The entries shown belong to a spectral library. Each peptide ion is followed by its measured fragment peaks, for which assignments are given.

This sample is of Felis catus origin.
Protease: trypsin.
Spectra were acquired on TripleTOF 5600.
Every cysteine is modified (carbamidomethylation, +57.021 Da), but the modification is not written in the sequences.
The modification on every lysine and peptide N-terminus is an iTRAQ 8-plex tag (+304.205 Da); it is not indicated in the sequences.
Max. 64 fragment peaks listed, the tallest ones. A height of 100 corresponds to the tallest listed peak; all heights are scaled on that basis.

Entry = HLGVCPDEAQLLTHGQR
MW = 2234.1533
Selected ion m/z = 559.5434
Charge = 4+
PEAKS
(110.072; 96) = H immonium
(133.044; 32) = C(cam) immonium
(136.076; 22)
(139.088; 18)
(141.094; 20)
(143.106; 19)
(145.108; 19)
(147.111; 21)
(149.117; 21)
(158.091; 23) = y1-NH3
(175.119; 29) = y1
(175.128; 16)
(185.096; 19)
(200.104; 15) = y5+++
(201.184; 40)
(203.184; 25)
(213.085; 51) = PD internal
(219.194; 25)
(221.195; 18)
(221.635; 25) = b1++
(223.203; 15)
(239.115; 29) = TH internal
(300.172; 15)
(305.210; 24)
(305.212; 26) = whole tag
(306.681; 17)
(342.128; 47) = PDE internal
(360.199; 59) = y3
(373.115; 28) = CPD internal
(413.177; 23)
(414.260; 19)
(414.275; 38) = a1
(430.196; 16)
(437.220; 16)
(442.249; 37)
(442.272; 100) = b1
(451.318; 41)
(480.241; 29)
(497.245; 26)
(497.269; 40)
(502.154; 15)
(541.223; 16) = PDEAQ internal
(598.313; 96) = y5
(599.348; 15)
(612.370; 50) = b3
(612.386; 31)
(683.439; 20)
(683.452; 28) = a4
(694.384; 16)
(711.359; 21)
(711.387; 71) = y6
(711.407; 21)
(711.433; 55)
(711.441; 21) = b4
(780.464; 21)
(824.454; 19)
(824.475; 32) = y7
(824.508; 16)
(843.471; 20)
(871.467; 36) = b5
(935.522; 15) = y8-NH3
(952.521; 23) = y8
(1083.557; 58) = b7
(1212.609; 17) = b8
Confidence: very high

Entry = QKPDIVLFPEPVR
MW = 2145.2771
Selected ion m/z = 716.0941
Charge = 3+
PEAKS
(110.072; 21)
(136.080; 17)
(139.083; 34)
(141.095; 39)
(143.112; 18)
(145.108; 17)
(147.112; 19)
(149.115; 36)
(158.093; 17) = y1-NH3
(159.103; 28)
(169.138; 24)
(175.117; 68) = y1
(197.127; 21)
(201.183; 21)
(203.182; 70)
(205.193; 47)
(213.086; 22)
(221.189; 32)
(223.201; 29)
(227.105; 26)
(305.211; 81) = whole tag
(326.177; 28)
(354.215; 70) = y3-NH3
(371.243; 86) = y3
(405.277; 28) = a1
(419.284; 24)
(425.247; 17)
(433.265; 87) = b1
(440.270; 25)
(450.288; 22)
(451.316; 30)
(539.327; 49) = b4++
(544.332; 19)
(562.308; 21)
(580.302; 19) = y5-NH3
(580.333; 17)
(597.321; 45) = y5
(597.350; 73)
(643.364; 24)
(645.398; 25) = b6++
(744.388; 26)
(744.412; 47) = y6
(756.427; 17)
(773.459; 19)
(857.482; 65) = y7
(858.537; 21)
(865.588; 25) = b2
(931.540; 19)
(956.594; 30)
(962.532; 26)
(1067.596; 18)
(1069.606; 88)
(1069.652; 38) = y9
(1069.682; 43)
(1077.602; 43)
(1184.681; 24) = y10
(1190.723; 30) = b5
(1281.684; 52)
(1281.712; 60) = y11
(1281.738; 40)
(1281.764; 22)
(1282.736; 100)
(1401.855; 21)
(1409.792; 17)
Confidence: very high

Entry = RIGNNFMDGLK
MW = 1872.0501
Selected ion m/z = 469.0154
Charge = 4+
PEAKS
(110.071; 62)
(129.101; 13)
(130.083; 16)
(132.076; 12)
(136.076; 45)
(139.085; 18)
(141.095; 27)
(143.101; 26)
(145.092; 12)
(145.105; 33)
(147.108; 27)
(157.095; 25)
(158.085; 22)
(159.092; 25)
(160.097; 13)
(161.106; 16)
(162.087; 12)
(163.093; 13)
(167.110; 12)
(175.119; 16)
(188.150; 11)
(201.116; 14)
(201.182; 63)
(203.180; 34)
(203.190; 27)
(205.191; 37)
(215.122; 22)
(219.192; 38)
(219.202; 12)
(221.192; 17)
(223.201; 30)
(288.203; 11)
(304.215; 13)
(305.202; 14)
(305.204; 45)
(305.217; 21)
(322.234; 16)
(323.218; 39)
(376.259; 16)
(407.748; 12)
(419.272; 13)
(440.265; 17)
(444.293; 21)
(451.310; 84) = y1
(461.311; 22) = b1
(475.324; 11)
(503.777; 14)
(548.351; 12)
(557.382; 13) = b2-NH3
(614.383; 13) = b3-NH3
(728.437; 14) = b4-NH3
(745.443; 13)
(745.459; 31) = b4
(831.492; 21)
(831.498; 53)
(842.481; 12) = b5-NH3
(842.501; 16)
(859.487; 29)
(859.506; 100) = b5
(859.513; 48)
(978.573; 35) = a6
(978.583; 22)
(1006.579; 12) = b6
(1252.620; 11) = b8
Confidence: very high